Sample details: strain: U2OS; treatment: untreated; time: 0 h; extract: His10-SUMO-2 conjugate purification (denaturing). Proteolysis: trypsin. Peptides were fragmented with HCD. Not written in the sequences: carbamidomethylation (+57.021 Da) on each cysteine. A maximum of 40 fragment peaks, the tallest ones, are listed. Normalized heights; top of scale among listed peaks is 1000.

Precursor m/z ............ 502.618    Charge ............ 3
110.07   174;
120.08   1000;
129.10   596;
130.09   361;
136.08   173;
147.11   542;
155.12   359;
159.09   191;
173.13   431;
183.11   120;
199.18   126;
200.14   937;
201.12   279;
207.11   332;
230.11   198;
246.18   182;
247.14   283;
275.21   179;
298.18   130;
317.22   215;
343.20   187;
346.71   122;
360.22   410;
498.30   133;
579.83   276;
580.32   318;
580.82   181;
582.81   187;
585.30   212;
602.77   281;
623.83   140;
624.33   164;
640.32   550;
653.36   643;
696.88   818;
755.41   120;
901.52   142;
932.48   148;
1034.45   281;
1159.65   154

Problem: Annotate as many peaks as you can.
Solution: imm. F at 120.08 | y11^2+ at 696.88 | y10^2+ at 653.36 | y1-H2O at 129.10 | y1 at 147.11 | a2 at 173.13 | y1-NH3 at 130.09 | b2 at 201.12 | y9^2+ at 579.83 | imm. W at 159.09 | y2 at 275.21 | imm. H at 110.07 | y6 at 901.52 | b2-H2O at 183.11

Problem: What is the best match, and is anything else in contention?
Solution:
* LSFGTVFRHWKK, 0.99

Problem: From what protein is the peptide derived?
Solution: Zinc finger MYM-type protein 2 (ZMYM2, Q9UBW7), residues 1238 to 1249.

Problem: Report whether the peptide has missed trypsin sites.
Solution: 2, located after R8 and K11.